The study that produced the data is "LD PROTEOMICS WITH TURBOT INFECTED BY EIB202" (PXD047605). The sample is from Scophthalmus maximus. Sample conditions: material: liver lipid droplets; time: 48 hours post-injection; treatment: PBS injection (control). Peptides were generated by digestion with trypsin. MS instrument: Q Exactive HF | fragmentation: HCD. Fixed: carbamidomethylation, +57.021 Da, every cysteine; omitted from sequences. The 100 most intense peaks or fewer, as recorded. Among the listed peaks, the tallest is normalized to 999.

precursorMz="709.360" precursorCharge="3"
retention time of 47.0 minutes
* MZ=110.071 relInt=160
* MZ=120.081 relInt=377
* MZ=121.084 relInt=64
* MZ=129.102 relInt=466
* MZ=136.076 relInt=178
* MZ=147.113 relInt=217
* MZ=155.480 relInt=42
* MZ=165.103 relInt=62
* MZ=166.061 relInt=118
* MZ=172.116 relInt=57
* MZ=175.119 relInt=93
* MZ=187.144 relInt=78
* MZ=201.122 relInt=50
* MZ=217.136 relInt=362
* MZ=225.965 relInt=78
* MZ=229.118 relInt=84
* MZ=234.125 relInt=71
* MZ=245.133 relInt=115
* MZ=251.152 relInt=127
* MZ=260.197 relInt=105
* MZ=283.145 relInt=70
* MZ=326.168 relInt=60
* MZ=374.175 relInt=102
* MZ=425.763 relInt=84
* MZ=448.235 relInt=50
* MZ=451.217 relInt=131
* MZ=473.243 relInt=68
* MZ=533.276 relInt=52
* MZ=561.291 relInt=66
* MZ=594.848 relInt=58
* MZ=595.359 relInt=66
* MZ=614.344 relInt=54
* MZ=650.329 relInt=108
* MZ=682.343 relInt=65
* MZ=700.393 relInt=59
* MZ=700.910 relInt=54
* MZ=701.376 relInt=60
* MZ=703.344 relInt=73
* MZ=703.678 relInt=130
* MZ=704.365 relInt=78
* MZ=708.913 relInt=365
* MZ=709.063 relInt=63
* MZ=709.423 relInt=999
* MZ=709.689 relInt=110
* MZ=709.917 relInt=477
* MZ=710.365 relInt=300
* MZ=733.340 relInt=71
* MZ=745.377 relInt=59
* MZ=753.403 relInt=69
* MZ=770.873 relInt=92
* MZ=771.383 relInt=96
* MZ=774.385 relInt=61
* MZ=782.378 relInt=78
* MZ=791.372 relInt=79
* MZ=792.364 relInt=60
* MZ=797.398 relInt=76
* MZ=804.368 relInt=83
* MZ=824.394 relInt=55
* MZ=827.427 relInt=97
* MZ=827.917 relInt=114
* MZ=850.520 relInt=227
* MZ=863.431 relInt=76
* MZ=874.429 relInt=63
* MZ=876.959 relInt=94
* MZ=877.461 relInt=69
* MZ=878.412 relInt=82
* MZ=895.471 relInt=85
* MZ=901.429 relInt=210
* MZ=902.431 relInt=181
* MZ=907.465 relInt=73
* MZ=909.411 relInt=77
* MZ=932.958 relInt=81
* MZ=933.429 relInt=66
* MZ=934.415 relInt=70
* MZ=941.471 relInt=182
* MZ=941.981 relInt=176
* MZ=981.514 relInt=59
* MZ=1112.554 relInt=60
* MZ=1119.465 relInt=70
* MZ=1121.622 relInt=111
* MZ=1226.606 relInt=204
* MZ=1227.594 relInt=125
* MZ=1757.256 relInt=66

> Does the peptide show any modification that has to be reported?
None to report.

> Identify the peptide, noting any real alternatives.
MIEVLGEKPDLPAGDADDIK [0.99]

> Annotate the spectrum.
y1 147.113, y2 260.197, y5 561.291, y7 733.340, y8 804.368, y9 901.429, y9 2+ 451.217, y12 1226.606, y15 2+ 770.873, y16 2+ 827.427, y17 2+ 876.959, y18 2+ 941.471, b2 245.133, b3 374.175, b4 473.243, b10 1112.554, y1-H2O 129.102, y18-NH3 2+ 932.958, b15-H2O 2+ 774.385, a2 217.136, prec-NH3 3+ 703.678, y17 2+ M+1 877.461, y9 M+1 902.431

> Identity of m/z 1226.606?
The peak at m/z 1226.606 is the ion y12, which here means the last 12 residues (PDLPAGDADDIK), charge 1+.

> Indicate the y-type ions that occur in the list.
y1, y2, y5, y7, y8, y9, y12, y15, y16, y17 and y18.

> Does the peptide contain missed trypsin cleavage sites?
Zero missed sites.

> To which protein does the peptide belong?
Gelsolin (gsna, A0A8D3DSU6), residues 270 to 289; the same sequence is also encoded elsewhere (other genes: 2).